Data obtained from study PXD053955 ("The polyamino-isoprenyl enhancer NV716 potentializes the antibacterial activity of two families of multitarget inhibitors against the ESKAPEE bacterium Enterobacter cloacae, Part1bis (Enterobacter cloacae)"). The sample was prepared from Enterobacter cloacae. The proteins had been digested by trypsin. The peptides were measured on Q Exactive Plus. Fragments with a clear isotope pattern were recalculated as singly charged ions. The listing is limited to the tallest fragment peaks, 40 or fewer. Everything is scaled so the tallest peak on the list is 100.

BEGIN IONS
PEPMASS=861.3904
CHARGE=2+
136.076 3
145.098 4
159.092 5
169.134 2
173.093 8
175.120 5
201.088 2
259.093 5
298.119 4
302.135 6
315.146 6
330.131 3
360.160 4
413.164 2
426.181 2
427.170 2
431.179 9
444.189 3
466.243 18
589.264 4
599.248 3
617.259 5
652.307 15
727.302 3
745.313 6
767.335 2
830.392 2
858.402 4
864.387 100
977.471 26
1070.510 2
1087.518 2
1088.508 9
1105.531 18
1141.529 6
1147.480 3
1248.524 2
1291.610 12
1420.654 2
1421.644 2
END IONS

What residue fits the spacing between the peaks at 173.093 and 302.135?
The two peaks differ by 129.042; this matches glutamate (E), residue mass 129.043.

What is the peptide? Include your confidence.
TAEEWQIPDADGYAR - confident

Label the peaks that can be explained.
175.120 y1 +R
466.243 y4 +GYA
652.307 y6 +AD
767.335 y7 +D
864.387 y8 +P
977.471 y9 +I
1105.531 y10 +Q
1291.610 y11 +W
1420.654 y12 +E
173.093 b2 +TA
302.135 b3 +E
431.179 b4 +E
617.259 b5 +W
745.313 b6 +Q
858.402 b7 +I
1141.529 b10 +PDA
1087.518 y10-H2O
1088.508 y10-NH3
413.164 b4-H2O
599.248 b5-H2O
727.302 b6-H2O
145.098 a2
589.264 a5
201.088 internal-AE
259.093 internal-EE
315.146 internal-WQ
330.131 internal-AEE
426.181 internal-EWQ-H2O
444.189 internal-EWQ
136.076 imm(Y)
159.092 imm(W)

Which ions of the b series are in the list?
b2, b3, b4, b5, b6, b7 and b10.

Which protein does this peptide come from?
Anaerobic ribonucleoside-triphosphate reductase (TUM16652_44350, A0ABD0BWR0), residues 246 to 260; it is shared, with other genes numbering 1.